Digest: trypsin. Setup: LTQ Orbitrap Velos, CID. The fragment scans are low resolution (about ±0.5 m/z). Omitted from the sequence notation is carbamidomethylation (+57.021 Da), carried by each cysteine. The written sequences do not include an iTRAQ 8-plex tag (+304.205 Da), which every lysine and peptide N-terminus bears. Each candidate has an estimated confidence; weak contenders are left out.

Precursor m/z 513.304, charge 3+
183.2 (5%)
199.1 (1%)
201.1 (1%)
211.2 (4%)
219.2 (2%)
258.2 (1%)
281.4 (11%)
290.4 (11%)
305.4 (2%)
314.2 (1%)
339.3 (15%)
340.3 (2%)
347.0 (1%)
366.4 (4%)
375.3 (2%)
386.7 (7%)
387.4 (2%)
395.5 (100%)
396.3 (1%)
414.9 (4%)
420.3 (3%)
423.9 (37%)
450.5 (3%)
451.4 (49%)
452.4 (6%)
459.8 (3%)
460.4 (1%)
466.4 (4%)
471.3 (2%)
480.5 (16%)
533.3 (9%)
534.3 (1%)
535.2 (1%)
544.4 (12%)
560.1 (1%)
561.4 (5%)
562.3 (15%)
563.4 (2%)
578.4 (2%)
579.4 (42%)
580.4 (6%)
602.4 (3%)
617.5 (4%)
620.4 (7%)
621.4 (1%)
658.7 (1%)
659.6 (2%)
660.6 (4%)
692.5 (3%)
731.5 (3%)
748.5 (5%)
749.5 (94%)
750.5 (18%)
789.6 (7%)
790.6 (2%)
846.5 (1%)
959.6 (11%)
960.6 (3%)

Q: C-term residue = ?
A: Lysine, symbol K.

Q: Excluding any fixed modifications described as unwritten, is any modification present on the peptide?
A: No reportable modification.

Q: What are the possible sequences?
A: DLSEPLQK
Chance of being right: 99%

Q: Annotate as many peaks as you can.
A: 395.5 -> y4²⁺ | 749.5 -> b4 | 451.4 -> y1 | 579.4 -> y2 | 423.9 -> b5²⁺ | 750.5 -> b4 iso1 | 480.5 -> b6²⁺ | 562.3 -> y2-NH3 | 544.4 -> b7²⁺ | 290.4 -> y2²⁺ | 959.6 -> b6 | 533.3 -> b2 | 620.4 -> b3 | 789.6 -> y4 | 580.4 -> y2 iso1 | 452.4 -> y1 iso1 | 561.4 -> y2-H2O | 366.4 -> b4-H2O²⁺ | 414.9 -> b5-H2O²⁺ | 731.5 -> b4-H2O | 459.8 -> y5²⁺ | 420.3 -> b1 | 960.6 -> b6 iso1 | 692.5 -> y3 | 602.4 -> b3-H2O | 563.4 -> y2-NH3 iso1 | 790.6 -> y4 iso1 | 846.5 -> b5 | 621.4 -> b3 iso1 | 534.3 -> b2 iso1

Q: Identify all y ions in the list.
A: y1, y2, y3, y4 and y5.